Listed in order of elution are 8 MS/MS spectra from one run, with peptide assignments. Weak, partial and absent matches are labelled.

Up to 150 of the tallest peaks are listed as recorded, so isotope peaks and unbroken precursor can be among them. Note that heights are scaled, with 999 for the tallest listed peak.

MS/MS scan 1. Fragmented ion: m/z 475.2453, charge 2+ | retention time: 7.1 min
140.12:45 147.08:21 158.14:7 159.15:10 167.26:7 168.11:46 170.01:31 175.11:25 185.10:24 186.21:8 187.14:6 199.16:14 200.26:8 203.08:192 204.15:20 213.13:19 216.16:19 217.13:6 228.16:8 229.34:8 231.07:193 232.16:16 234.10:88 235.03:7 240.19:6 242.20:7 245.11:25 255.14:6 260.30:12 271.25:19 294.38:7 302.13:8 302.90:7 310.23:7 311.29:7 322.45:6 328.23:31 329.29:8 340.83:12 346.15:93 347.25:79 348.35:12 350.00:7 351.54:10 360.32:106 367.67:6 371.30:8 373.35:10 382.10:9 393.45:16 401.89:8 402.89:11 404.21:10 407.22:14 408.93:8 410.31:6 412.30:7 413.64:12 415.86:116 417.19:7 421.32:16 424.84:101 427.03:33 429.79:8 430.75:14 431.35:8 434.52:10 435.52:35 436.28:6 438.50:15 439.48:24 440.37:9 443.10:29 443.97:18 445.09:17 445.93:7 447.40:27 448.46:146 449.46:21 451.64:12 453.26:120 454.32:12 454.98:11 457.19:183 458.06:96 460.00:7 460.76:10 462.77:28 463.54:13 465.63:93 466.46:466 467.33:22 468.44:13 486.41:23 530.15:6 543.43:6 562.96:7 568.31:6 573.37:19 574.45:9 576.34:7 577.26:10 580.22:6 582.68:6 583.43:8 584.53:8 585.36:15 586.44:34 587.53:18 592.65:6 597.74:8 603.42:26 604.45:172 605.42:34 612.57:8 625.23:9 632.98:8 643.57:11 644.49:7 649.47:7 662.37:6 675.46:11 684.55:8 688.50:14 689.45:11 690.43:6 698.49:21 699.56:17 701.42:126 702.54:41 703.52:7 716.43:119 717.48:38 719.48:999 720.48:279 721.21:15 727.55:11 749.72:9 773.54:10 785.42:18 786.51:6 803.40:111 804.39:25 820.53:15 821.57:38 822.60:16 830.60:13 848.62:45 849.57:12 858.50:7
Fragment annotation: y1 147.08; y2 234.10; y5 604.45; y6 719.48; y6²⁺ 360.32; y7 848.62; y7²⁺ 424.84; b2 231.07; b3 346.15; b5 603.42; b6 716.43; b7 803.40; y6-H2O 701.42; y7-H2O²⁺ 415.86; b3-H2O 328.23; b4-H2O 457.19; b6-H2O 698.49; a2 203.08; precursor-H2O²⁺ 466.46; y5 isotope 605.42; y6-H2O isotope 702.54; b6 isotope 717.48; y6 isotope 720.48; b7 isotope 804.39; y7 isotope 849.57
Top candidate: TEDEKISK - 99%
Molecular formula: C39H68N10O17
From protein: Lactate utilization protein B (lutB, O07021)
Species: Bacillus subtilis

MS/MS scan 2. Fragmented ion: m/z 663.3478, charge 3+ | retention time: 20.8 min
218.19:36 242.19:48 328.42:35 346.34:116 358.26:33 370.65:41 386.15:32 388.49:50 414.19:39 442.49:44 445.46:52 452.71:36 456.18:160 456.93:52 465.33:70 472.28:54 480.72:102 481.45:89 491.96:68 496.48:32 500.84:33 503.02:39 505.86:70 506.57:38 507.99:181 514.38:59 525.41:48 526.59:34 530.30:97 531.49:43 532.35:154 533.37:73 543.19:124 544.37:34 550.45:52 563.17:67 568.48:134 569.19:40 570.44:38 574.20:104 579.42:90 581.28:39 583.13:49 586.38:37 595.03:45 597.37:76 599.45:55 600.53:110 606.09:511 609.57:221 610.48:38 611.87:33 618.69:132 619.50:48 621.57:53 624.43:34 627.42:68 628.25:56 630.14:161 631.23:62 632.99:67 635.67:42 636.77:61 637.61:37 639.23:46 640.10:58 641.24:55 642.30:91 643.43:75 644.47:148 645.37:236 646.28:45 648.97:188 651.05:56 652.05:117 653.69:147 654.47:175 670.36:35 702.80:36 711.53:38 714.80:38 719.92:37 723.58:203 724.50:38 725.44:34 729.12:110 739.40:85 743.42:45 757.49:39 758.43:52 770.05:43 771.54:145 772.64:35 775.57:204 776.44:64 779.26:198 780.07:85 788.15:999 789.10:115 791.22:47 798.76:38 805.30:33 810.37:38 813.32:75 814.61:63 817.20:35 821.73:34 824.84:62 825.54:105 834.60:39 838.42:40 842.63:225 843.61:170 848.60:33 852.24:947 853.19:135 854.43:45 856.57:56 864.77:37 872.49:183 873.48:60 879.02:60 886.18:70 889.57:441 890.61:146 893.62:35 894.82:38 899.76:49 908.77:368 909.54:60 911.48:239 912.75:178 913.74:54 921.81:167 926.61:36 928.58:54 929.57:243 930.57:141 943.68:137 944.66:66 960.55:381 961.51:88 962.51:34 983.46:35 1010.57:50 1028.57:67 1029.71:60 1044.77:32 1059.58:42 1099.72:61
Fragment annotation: y2 218.19; y3 346.34; y5 532.35; y7 775.57; y8 889.57; y9 960.55; y9²⁺ 480.72; y10 1059.58; y10²⁺ 530.30; y11²⁺ 574.20; y12²⁺ 609.57; y14²⁺ 723.58; y15²⁺ 788.15; y16²⁺ 852.24; y17²⁺ 908.77; y17³⁺ 606.09; b7 771.54; b8 842.63; b9 929.57; b10 1028.57; b11 1099.72; b14²⁺ 729.12; b18²⁺ 921.81; y8-NH3 872.49; b8-NH3 825.54; b18-H2O²⁺ 912.75; y5 isotope 533.37; b7 isotope 772.64; y7 isotope 776.44; y8-NH3 isotope 873.48; y8 isotope 890.61; b9 isotope 930.57; y9 isotope 961.51
Top candidate: TAIKQ(deam)VEASVANNEADKAK - 98%
Molecular formula: C83H142N24O32
From protein: Small ribosomal subunit protein bS20 (rpsT, P21477)
Species: Bacillus subtilis

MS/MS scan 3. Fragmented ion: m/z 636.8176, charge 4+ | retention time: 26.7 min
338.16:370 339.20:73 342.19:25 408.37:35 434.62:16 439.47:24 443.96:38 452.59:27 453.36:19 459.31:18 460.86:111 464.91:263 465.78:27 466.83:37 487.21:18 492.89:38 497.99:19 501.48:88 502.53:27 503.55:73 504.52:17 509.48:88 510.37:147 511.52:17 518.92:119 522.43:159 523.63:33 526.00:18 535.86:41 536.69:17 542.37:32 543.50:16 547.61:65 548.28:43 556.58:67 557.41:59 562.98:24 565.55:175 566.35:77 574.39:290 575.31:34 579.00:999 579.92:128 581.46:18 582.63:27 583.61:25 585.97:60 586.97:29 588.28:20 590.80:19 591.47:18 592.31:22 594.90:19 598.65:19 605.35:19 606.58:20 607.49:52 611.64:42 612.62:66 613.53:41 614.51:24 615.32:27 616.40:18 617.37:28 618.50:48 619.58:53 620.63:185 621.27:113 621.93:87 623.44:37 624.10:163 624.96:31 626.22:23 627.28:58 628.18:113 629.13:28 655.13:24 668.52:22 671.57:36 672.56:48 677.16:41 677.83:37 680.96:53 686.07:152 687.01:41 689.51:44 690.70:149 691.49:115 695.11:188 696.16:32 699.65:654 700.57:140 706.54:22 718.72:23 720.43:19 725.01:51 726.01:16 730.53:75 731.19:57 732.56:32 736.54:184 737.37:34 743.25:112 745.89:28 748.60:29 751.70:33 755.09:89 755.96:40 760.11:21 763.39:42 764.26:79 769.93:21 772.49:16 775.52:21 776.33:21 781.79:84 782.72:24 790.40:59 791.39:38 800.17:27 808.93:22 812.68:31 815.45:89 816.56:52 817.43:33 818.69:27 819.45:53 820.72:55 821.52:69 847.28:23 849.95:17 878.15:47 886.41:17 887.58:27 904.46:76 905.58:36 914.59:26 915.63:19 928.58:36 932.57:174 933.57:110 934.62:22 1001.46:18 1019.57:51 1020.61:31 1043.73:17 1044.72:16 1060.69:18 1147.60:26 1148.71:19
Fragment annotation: y2 338.16; y6 815.45; y7²⁺ 464.91; y8²⁺ 522.43; y9²⁺ 579.00; y11²⁺ 699.65; y12³⁺ 509.48; y19³⁺ 781.79; b7 790.40; b8 904.46; b9²⁺ 510.37; b10²⁺ 574.39; b12²⁺ 695.11; b19³⁺ 736.54; b12-H2O²⁺ 686.07; b7 isotope 791.39; y6 isotope 816.56; b8 isotope 905.58
Top candidate: TTVHSYTNDQQILDLPHKDYR - 99%
Molecular formula: C111H170N32O37
From protein: Glyceraldehyde-3-phosphate dehydrogenase 1 (gapA, P09124)
Species: Bacillus subtilis

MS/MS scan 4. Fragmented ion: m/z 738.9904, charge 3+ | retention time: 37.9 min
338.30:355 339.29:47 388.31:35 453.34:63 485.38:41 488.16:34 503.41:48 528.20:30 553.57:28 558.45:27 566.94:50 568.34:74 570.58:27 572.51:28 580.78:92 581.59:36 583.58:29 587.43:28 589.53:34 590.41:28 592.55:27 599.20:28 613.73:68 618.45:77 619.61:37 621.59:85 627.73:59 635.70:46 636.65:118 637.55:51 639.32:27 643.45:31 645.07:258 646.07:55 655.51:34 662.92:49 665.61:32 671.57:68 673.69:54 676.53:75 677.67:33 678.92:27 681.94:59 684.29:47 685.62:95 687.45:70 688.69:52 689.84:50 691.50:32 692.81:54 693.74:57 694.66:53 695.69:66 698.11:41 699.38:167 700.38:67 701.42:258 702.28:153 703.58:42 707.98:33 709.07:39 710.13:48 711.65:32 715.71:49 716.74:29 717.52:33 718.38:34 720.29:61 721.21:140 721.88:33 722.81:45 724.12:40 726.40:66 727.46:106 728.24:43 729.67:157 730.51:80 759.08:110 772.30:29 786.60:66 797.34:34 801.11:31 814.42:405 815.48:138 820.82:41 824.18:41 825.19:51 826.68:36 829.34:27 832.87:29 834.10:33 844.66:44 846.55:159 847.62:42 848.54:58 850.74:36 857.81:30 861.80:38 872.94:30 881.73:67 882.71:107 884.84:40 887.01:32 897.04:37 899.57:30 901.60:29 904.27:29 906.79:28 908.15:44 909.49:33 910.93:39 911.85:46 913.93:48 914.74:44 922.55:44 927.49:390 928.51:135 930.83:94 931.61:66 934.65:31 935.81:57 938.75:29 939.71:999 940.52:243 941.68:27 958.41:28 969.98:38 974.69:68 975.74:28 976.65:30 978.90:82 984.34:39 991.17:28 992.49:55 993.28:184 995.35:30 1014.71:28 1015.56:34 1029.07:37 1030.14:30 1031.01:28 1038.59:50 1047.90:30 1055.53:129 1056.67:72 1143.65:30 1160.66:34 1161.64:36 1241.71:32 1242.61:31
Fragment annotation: y2 338.30; y3 453.34; y4 568.34; y5 699.38; y6 814.42; y7 927.49; y8 1055.53; y9 1241.71; y9²⁺ 621.59; y10²⁺ 685.62; y15²⁺ 978.90; b3 388.31; b4 503.41; b5 618.45; b7 846.55; b9 1160.66; b9²⁺ 580.78; b10²⁺ 645.07; b11²⁺ 701.42; b12²⁺ 759.08; b15²⁺ 939.71; b5 isotope 619.61; y5 isotope 700.38; y6 isotope 815.48; b7 isotope 847.62; y7 isotope 928.51; y8 isotope 1056.67; y9 isotope 1242.61
Top candidate: MKKN(deam)DIDQWQLDMDDYR - 80%; alternatively MKKNDIDQ(deam)WQLDMDDYR - 15%
Localization is not certain.
From protein: Uncharacterized lipoprotein YcdA (ycdA, O34538)
Species: Bacillus subtilis

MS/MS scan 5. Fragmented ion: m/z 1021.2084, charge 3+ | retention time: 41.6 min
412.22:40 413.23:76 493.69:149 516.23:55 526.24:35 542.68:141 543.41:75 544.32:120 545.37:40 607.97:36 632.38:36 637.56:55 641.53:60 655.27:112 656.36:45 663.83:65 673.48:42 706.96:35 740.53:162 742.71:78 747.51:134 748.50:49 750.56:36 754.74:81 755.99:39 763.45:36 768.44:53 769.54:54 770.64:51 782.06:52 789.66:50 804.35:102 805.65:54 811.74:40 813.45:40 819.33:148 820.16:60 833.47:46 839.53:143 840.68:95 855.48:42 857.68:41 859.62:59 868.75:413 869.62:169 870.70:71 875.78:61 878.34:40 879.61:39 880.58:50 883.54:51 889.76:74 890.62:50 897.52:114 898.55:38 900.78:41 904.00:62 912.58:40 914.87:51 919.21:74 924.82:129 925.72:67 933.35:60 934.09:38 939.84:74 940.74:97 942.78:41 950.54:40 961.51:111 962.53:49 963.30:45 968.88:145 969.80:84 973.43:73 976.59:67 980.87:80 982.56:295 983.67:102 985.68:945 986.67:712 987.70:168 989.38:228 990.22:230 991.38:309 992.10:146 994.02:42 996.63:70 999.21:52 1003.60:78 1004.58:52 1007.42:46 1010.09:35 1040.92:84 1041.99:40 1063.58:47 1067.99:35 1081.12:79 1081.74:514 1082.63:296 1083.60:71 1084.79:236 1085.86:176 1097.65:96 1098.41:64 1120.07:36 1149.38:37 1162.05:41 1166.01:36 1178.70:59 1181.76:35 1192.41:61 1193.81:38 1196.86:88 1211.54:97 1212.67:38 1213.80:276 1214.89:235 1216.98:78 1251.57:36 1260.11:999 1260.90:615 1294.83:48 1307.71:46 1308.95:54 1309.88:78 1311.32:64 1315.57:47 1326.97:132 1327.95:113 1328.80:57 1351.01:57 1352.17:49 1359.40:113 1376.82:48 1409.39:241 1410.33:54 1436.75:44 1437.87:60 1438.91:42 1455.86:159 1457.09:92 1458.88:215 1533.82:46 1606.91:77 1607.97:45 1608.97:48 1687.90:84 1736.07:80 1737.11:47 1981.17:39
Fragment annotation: y6 673.48; y9 985.68; y9²⁺ 493.69; y10 1084.79; y11 1213.80; y12 1326.97; y13 1455.86; y17²⁺ 942.78; y18 1981.17; y18²⁺ 991.38; y19²⁺ 1040.92; y22²⁺ 1211.54; y23²⁺ 1260.11; b5 544.32; b6 641.53; b7 740.53; b9 982.56; b10 1081.74; b11 1178.70; b12 1307.71; b13 1436.75; b14²⁺ 747.51; b15 1606.91; b15²⁺ 804.35; b16 1736.07; b16²⁺ 868.75; b25²⁺ 1359.40; y11-NH3 1196.86; y13-H2O 1437.87; b18-H2O²⁺ 980.87; b5 isotope 545.37; b9 isotope 983.67; y9 isotope 986.67; b10 isotope 1082.63; y10 isotope 1085.86; y11 isotope 1214.89; y12 isotope 1327.95; b15 isotope 1607.97
Top candidate: VGYSHPVEIVPEEGIEIEVPSQTKVVVK - 99%
Molecular formula: C139H225N33O44
From protein: Large ribosomal subunit protein uL6 (rplF, P46898)
Species: Bacillus subtilis

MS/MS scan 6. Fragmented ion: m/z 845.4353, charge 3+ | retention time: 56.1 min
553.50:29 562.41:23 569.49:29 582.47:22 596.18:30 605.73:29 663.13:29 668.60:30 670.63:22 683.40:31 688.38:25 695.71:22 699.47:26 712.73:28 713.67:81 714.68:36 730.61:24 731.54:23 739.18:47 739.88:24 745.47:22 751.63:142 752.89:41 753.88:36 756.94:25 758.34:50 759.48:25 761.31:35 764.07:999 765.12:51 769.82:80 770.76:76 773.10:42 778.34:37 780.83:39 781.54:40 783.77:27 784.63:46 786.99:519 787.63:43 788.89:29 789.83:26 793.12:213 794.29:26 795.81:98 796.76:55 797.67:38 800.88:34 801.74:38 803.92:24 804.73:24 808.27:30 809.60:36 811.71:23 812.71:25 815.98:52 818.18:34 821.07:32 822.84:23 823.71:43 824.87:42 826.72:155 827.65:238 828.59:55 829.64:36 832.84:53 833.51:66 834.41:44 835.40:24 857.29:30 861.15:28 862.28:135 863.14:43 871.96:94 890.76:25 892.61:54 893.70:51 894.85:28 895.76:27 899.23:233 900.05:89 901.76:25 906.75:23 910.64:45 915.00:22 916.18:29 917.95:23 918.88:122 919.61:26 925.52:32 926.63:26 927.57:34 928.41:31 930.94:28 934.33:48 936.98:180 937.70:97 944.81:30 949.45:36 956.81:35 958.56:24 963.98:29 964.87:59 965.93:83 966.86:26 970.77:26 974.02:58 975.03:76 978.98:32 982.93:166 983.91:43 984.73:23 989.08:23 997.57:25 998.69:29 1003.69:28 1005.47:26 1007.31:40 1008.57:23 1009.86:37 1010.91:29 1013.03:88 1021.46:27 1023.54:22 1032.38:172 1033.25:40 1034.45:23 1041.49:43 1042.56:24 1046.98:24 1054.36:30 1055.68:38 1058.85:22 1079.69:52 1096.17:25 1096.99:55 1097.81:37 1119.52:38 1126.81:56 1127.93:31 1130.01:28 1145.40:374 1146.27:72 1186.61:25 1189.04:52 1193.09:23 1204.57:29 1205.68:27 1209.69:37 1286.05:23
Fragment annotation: y12²⁺ 713.67; y13²⁺ 769.82; y14²⁺ 826.72; y15²⁺ 862.28; y16²⁺ 918.88; y17²⁺ 982.93; y18²⁺ 1032.38; y20²⁺ 1145.40; y21³⁺ 793.12; y21-H2O³⁺ 786.99
Top candidate: TGSPEVQIAILTDSINNLNEHLR - 99%
Molecular formula: C108H180N32O38
From protein: Small ribosomal subunit protein uS15 (rpsO, P21473)
Species: Bacillus subtilis

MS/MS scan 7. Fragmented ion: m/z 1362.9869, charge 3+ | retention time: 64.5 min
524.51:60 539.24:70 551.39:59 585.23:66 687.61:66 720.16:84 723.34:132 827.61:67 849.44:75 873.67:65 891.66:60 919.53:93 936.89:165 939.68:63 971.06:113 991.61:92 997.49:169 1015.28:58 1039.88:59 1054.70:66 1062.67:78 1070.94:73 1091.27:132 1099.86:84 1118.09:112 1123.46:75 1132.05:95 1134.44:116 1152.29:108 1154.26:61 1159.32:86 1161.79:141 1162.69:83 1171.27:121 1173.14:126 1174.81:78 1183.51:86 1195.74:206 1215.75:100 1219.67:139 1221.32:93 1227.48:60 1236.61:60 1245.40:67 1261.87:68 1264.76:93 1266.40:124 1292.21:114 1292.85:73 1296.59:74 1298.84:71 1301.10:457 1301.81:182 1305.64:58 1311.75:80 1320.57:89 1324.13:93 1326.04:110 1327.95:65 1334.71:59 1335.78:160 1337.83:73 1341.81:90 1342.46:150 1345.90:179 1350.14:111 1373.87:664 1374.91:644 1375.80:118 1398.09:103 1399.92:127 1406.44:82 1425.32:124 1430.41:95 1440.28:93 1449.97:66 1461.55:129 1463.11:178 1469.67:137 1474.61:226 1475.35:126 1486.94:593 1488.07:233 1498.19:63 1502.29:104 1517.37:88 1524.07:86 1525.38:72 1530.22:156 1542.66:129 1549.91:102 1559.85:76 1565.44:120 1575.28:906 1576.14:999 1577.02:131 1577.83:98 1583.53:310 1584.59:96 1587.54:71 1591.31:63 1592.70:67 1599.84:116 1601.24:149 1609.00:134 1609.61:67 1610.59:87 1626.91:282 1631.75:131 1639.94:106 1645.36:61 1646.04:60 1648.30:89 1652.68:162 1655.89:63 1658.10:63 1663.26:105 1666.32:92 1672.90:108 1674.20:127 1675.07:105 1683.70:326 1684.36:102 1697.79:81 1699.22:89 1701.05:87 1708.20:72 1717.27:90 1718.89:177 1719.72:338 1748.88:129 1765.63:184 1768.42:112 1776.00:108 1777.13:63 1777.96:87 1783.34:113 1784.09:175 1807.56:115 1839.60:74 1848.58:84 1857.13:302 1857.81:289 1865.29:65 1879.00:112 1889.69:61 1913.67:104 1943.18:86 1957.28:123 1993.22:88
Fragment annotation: y14 1373.87; y15 1486.94; y16 1599.84; y17 1701.05; y22²⁺ 1154.26; y29²⁺ 1575.28; y30²⁺ 1639.94; y31²⁺ 1683.70; y32²⁺ 1718.89; y33²⁺ 1783.34; y34²⁺ 1857.13; y35²⁺ 1913.67; b11 1296.59; b22²⁺ 1301.10; b24²⁺ 1406.44; b33²⁺ 1807.56; b36²⁺ 1957.28; y5-H2O 585.23; y27²⁺ or y15-NH3 1469.67; y14 isotope 1374.91; y15 isotope 1488.07
Top candidate: M(ox)NIFEASQ(deam)PNFLEQ(deam)LDLSKYTLLPNTAGASTAEEAVR - 35%; alternatively M(ox)NIFEASQPN(deam)FLEQ(deam)LDLSKYTLLPNTAGASTAEEAVR - 30%; alternatively M(ox)NIFEASQ(deam)PN(deam)FLEQLDLSKYTLLPNTAGASTAEEAVR - 10%
Localization is not certain.

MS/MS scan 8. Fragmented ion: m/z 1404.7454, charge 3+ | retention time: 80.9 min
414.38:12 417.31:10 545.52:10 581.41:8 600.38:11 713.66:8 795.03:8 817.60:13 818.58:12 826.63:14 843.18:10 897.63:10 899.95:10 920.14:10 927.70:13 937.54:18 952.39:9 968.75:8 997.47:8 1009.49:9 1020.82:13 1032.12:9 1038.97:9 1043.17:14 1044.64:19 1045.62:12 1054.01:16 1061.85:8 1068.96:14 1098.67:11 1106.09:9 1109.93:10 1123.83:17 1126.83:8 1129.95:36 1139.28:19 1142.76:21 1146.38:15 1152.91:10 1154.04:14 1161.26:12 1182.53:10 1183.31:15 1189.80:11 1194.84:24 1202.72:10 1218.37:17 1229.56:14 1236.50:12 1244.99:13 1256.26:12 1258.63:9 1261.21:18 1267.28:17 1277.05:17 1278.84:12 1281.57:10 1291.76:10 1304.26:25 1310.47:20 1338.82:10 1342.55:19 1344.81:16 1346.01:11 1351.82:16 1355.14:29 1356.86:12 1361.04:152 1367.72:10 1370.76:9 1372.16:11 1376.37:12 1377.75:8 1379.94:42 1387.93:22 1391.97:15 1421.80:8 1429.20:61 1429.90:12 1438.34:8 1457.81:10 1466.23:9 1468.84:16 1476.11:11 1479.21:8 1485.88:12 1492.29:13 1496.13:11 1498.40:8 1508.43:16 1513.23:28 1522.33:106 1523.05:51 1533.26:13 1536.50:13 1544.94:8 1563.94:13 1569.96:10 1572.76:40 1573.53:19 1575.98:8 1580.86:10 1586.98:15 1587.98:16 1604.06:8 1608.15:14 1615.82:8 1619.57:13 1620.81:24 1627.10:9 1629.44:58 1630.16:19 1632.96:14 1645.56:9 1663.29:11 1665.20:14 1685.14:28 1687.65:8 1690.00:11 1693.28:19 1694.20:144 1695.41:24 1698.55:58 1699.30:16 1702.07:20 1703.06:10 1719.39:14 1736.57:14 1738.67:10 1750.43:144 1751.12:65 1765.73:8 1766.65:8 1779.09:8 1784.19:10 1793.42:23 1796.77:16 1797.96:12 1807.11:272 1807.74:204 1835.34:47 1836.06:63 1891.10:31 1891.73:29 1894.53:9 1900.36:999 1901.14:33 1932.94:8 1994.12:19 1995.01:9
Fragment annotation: y31²⁺ 1698.55; b16 1702.07; b25²⁺ 1379.94; b26²⁺ 1429.20; b28²⁺ 1522.33; b29²⁺ 1572.76; b30²⁺ 1629.44; b31²⁺ 1694.20; b32²⁺ 1750.43; b33²⁺ 1807.11; b34²⁺ 1835.34; b35²⁺ 1900.36; b38³⁺ 1361.04; b28-H2O²⁺ 1513.23; b16 isotope 1703.06
Top candidate: ITAPHTPVPFSPVLEDQ(deam)YLPTPDKIVSVTLELLGEPALN - 80%

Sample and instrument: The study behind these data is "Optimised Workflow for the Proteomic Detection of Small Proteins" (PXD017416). The sample is from Bacillus subtilis subsp. subtilis str. 168. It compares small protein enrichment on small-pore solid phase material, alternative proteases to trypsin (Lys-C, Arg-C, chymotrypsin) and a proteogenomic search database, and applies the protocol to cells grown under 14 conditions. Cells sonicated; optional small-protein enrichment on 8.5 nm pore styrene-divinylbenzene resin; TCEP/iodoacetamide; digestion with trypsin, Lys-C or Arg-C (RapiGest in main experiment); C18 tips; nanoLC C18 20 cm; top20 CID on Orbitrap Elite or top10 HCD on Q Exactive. Conditions of this sample: strain: 168 trp+; material: cells (intracellular proteins); extract: Arg-C digest; method: LTQ Orbitrap Elite, CID. The digesting enzyme was trypsin. Fragmentation was carried out by CID. The fragment scans are low resolution (about ±0.5 m/z).